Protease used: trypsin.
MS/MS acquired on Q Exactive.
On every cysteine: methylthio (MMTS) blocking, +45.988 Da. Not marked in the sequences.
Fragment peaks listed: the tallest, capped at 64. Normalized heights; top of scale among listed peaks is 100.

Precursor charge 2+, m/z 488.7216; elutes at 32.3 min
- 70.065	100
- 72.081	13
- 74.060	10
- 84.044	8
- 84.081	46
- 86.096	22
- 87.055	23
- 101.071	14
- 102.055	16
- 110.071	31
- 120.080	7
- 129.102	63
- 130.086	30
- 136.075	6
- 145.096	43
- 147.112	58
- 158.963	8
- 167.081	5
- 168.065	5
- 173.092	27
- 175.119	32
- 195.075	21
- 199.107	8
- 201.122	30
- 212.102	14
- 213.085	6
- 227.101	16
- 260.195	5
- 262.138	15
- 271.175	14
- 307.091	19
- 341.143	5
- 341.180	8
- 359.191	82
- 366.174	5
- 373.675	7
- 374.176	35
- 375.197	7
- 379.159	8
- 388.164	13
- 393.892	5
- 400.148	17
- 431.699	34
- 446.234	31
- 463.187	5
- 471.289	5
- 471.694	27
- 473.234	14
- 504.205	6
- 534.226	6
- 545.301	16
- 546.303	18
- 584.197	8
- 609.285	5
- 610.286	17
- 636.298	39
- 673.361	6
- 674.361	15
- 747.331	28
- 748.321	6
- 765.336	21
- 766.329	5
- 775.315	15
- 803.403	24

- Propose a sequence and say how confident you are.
  NPEYNPDK
Reliability: near certain, 99%

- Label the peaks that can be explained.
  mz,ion
70.065,immonium P
359.191,y3
129.102,y1-H2O
147.112,y1
84.081,immonium K-NH3
636.298,y5
431.699,y7 2+
130.086,y1-NH3
747.331,y6-H2O
87.055,a1
765.336,y6
195.075,b2-NH3
102.055,immonium E
227.101,int PE
262.138,y2
473.234,y4
212.102,b2
84.044,immonium E-H2O
341.180,y3-H2O
199.107,int PE-CO
136.075,immonium Y
213.085,int PD
504.205,b4
341.143,b3